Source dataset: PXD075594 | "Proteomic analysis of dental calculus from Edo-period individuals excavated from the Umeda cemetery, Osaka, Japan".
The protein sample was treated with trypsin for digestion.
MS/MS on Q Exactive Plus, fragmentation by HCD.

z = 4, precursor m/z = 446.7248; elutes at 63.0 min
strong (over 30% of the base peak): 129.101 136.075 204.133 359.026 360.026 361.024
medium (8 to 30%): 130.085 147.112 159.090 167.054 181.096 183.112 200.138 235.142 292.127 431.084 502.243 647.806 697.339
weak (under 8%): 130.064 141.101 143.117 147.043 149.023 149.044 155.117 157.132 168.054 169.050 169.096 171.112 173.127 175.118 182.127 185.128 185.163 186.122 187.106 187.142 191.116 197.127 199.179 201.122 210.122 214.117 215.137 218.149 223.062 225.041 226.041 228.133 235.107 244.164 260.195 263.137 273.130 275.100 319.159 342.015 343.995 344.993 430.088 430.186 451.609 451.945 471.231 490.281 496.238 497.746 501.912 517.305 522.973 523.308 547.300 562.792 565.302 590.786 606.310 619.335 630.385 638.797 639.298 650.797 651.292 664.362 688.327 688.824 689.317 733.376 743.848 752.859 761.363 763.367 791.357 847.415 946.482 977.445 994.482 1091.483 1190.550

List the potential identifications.
#1 VYQVNWFRKDEDGK (secure)

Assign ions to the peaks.
129.101 y1-H2O, 130.085 y1-NH3, 136.075 immonium Y, 147.112 y1, 159.090 immonium W, 186.122 y2-H2O, 187.106 y2-NH3, 204.133 y2, 235.142 a2, 263.137 b2, 319.159 y3, 430.186 y4-H2O, 497.746 y8 2+, 590.786 y9 2+, 638.797 y10-H2O 2+, 639.298 y10-NH3 2+, 647.806 y10 2+, 688.327 y11-H2O 2+, 688.824 y11-NH3 2+, 697.339 y11 2+, 752.859 y12-NH3 2+, 761.363 y12 2+, 847.415 y7, 994.482 y8

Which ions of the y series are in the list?
y1, y2, y3, y7, y8, y9, y10, y11 and y12.

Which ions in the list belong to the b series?
b2.

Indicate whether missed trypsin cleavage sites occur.
The enzyme failed to cut after R8 and K9, giving a count of 2.